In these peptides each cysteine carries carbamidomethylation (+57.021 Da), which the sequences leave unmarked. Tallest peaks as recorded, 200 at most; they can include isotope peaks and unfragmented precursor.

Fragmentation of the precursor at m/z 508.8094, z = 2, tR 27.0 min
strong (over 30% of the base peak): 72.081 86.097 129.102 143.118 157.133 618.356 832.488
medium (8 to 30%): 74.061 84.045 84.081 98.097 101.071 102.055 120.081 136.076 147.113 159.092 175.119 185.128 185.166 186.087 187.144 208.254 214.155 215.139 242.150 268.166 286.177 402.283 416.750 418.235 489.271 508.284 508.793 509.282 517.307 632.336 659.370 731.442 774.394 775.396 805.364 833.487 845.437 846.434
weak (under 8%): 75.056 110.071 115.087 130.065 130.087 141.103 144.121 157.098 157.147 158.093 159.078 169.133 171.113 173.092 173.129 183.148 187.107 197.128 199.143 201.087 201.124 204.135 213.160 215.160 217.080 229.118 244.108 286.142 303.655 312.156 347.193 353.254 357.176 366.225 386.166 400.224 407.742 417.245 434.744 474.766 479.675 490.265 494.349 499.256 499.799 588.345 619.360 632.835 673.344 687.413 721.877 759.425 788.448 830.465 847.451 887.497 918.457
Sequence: ALTLTDVKR (high)
Modifications: none
Chemical formula: C44H81N13O14
Error: +1.6 ppm
Bond coverage: 6 of 8
Neutral mass: 1015.604 Da
Ions assigned: 72.081 = immonium V; 74.061 = immonium T; 84.081 = immonium K-NH3; 86.097 = immonium L/I; 157.133 = a2; 158.093 = y1-NH3; 175.119 = y1; 185.128 = b2; 187.144 = internal LT-CO; 197.128 = internal LT-H2O; 215.139 = internal LT; 217.080 = internal TD; 268.166 = b3-H2O; 286.177 = b3; 366.225 = y6^2; 402.283 = y3; 407.742 = y7-H2O^2; 416.750 = y7^2; 499.799 = precursor-H2O^2; 517.307 = y4; 618.356 = y5; 619.360 = y5+i; 731.442 = y6; 832.488 = y7; 833.487 = y7+i

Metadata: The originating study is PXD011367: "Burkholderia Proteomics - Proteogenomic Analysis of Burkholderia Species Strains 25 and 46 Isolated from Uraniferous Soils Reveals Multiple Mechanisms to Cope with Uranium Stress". Source species: Burkholderia sp. H5.7(2011). Recorded for this sample: strain: SRS-46; genome: SAMN08567954; material: cells; treatment: uranyl nitrate; dose: 1000 µM uranium; time: 1 day; medium: 4 M medium with 0.04% yeast extract. Protease for the digest: trypsin. The experiment used Q Exactive as its mass spectrometer.